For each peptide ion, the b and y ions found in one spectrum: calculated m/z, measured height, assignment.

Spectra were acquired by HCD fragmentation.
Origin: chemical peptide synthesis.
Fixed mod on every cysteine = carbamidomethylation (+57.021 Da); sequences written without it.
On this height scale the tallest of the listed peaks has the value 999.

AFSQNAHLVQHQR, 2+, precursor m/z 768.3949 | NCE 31
175.119 208 y_1
219.113 271 b_2
303.178 253 y_2
306.145 44 b_3
440.236 398 y_3
459.257 184 y_7++
551.797 226 y_9++
568.295 740 y_4
615.826 166 y_10++
619.283 88 b_6
659.342 820 y_11++
667.363 684 y_5
732.876 74 y_12++
756.342 256 b_7
780.448 725 y_6
869.426 258 b_8
917.506 999 y_7
968.495 323 b_9
988.544 490 y_8
1096.553 89 b_10
1102.586 400 y_9
1233.612 60 b_11
1317.677 147 y_11
1361.671 54 b_12

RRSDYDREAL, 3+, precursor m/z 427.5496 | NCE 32
132.102 177 y_1
157.108 50 b_2++
200.624 35 b_3++
203.139 49 y_2
258.138 999 b_4++
313.210 38 b_2
339.670 33 b_5++
397.183 317 b_6++
400.242 17 b_3
475.234 17 b_7++
488.283 155 y_4
515.268 19 b_4
562.770 19 y_9++
575.273 13 b_9++
603.310 135 y_5
766.373 328 y_6
793.359 15 b_6
881.400 19 y_7
968.432 31 y_8

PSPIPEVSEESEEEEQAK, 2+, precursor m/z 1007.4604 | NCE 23
185.092 45 b_2
218.150 12 y_2
282.145 70 b_3
346.208 25 y_3
395.229 776 b_4
475.251 57 y_4
492.282 15 b_5
604.294 44 y_5
621.324 44 b_6
720.393 159 b_7
807.425 13 b_8
810.350 430 y_14++
915.418 999 y_16++
936.467 18 b_9
949.411 66 y_8
958.934 149 y_17++
1065.510 20 b_10
1078.453 48 y_9
1207.496 35 y_10
1294.528 150 y_11
1393.597 50 y_12
1619.692 437 y_14

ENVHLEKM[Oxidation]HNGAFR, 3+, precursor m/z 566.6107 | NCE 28
175.119 240 y_1
244.093 437 b_2
351.178 329 y_6++
424.695 113 y_7++
450.246 354 y_4
480.220 152 b_4
488.743 140 y_8++
553.264 321 y_9++
564.289 435 y_5
567.772 108 b_9++
593.304 176 b_5
609.806 653 y_10++
624.793 111 b_10++
678.336 999 y_11++
701.348 236 y_6
727.870 138 y_12++
850.442 102 b_7

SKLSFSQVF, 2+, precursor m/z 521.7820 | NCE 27
166.086 999 y_1
216.134 117 b_2
265.155 319 y_2
329.218 47 b_3
389.708 85 b_7++
393.213 26 y_3
416.250 90 b_4
439.243 46 b_8++
480.245 51 y_4
563.319 125 b_5
650.351 59 b_6
778.409 787 b_7
827.430 43 y_7
877.478 546 b_8

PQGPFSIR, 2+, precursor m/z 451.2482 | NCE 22
175.119 42 y_1
226.119 493 b_2
283.140 83 b_3
288.203 18 y_2
310.182 14 y_5++
338.692 7 y_6++
375.235 42 y_3
402.722 62 y_7++
522.303 7 y_4
527.261 7 b_5
614.293 5 b_6
619.356 123 y_5
676.378 999 y_6
727.377 12 b_7
804.436 243 y_7

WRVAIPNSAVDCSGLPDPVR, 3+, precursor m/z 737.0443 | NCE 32
175.119 286 y_1
292.164 106 y_5++
371.240 999 y_3
419.240 36 b_7++
462.756 65 b_8++
498.275 43 b_9++
547.809 51 b_10++
583.320 961 y_5
626.377 846 b_5
696.404 67 y_6
753.425 368 y_7
837.473 47 b_7
840.457 290 y_8
995.542 344 b_9
1000.488 209 y_9
1094.611 124 b_10
1115.515 332 y_10
1214.583 136 y_11

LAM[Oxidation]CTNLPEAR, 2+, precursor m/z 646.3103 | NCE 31
175.119 101 y_1
185.128 167 b_2
246.156 256 y_2
332.164 177 b_3
375.199 53 y_3
472.251 999 y_4
480.732 47 y_8++
492.194 17 b_4
554.250 256 y_9++
585.336 247 y_5
589.768 47 y_10++
593.242 9 b_5
699.378 405 y_6
707.285 57 b_6
800.426 519 y_7
820.369 69 b_7
960.457 764 y_8
1046.464 9 b_9
1107.492 113 y_9

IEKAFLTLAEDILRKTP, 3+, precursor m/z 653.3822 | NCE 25
116.071 193 y_1
217.118 82 y_2
243.134 229 b_2
364.245 61 y_6++
371.229 61 b_3
421.758 53 y_7++
442.266 151 b_4
486.280 22 y_8++
501.314 30 y_4
521.798 30 y_9++
578.340 41 y_10++
589.334 49 b_5
614.398 75 y_5
616.332 72 b_11++
628.864 74 y_11++
685.406 133 y_12++
702.419 40 b_6
758.940 397 y_13++
794.459 681 y_14++
803.466 54 b_7
807.467 38 b_14++
842.509 39 y_7
858.506 999 y_15++
871.514 196 b_15++
916.550 31 b_8
922.038 327 b_16++
923.028 333 y_16++
971.552 49 y_8
1042.589 34 y_9
1155.673 32 y_10
1231.657 26 b_11

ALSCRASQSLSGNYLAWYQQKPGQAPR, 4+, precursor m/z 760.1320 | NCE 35
175.119 179 y_1
185.128 238 b_2
272.172 118 y_2
343.209 106 y_3
481.230 44 b_9++
528.289 63 y_5
569.298 44 y_14+++
586.812 106 y_10++
588.292 47 b_5
625.342 999 y_6
679.852 224 y_11++
715.370 328 y_12++
746.361 108 b_7
748.352 70 b_14++
753.437 232 y_7
771.912 168 y_13++
840.412 72 b_16++
853.444 66 y_14++
874.420 134 b_8
881.495 246 y_8
938.976 95 y_16++
961.452 218 b_9
982.492 171 y_17++
1009.554 179 y_9
1074.536 120 b_10
1172.617 194 y_10
1332.632 68 b_13
1358.696 120 y_11
1429.734 104 y_12

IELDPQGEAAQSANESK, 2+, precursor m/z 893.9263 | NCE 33
147.113 35 y_1
234.145 128 y_2
243.134 848 b_2
356.218 67 b_3
363.187 43 y_3
471.245 205 b_4
477.230 112 y_4
548.267 95 y_5
568.298 19 b_5
610.281 33 y_12++
635.299 271 y_6
658.807 999 y_13++
696.356 26 b_6
716.321 57 y_14++
753.378 20 b_7
763.358 129 y_7
772.863 12 y_15++
834.395 230 y_8
837.384 4 y_16++
882.420 45 b_8
905.432 288 y_9
953.457 29 b_9
1024.495 19 b_10
1034.475 99 y_10
1091.496 462 y_11
1152.553 13 b_11
1219.555 65 y_12
1316.608 642 y_13
1431.635 89 y_14
1544.719 32 y_15